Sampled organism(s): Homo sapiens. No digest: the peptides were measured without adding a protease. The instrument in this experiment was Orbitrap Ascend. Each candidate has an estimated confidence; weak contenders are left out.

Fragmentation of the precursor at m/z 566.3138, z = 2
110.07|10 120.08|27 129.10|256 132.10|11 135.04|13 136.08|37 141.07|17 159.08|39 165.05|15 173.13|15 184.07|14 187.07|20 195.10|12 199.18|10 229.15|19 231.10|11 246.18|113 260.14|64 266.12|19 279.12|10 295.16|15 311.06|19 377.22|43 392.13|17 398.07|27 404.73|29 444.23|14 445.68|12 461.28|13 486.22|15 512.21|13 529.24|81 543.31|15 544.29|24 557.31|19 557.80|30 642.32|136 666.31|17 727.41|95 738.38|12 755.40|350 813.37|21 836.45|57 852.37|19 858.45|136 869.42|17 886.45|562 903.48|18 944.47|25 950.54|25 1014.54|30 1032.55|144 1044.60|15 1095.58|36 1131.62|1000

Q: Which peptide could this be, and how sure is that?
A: RQEDLIMKV
Probability: 0.99

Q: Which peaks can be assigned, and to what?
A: 1131.62 -> p | 886.45 -> b7 | 755.40 -> b6 | 858.45 -> a7 | 642.32 -> b5 | 246.18 -> y2 | 727.41 -> a6 | 529.24 -> b4 | 377.22 -> y3 | 557.80 -> p-NH3++ | 1014.54 -> b8 | 557.31 -> p-H2O++ | 229.15 -> y2-NH3 | 869.42 -> b7-NH3 | 486.22 -> internal-QEDL | 512.21 -> b4-NH3 | 738.38 -> b6-NH3

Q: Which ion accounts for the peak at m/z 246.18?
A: m/z: 246.18 | Ion: y2 | Description: the last 2 residues (KV), charge 1+

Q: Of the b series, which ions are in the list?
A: b4, b5, b6, b7 and b8.

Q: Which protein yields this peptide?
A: Transcription initiation factor TFIID subunit 7 (TAF7, Q15545), residues 301 to 309.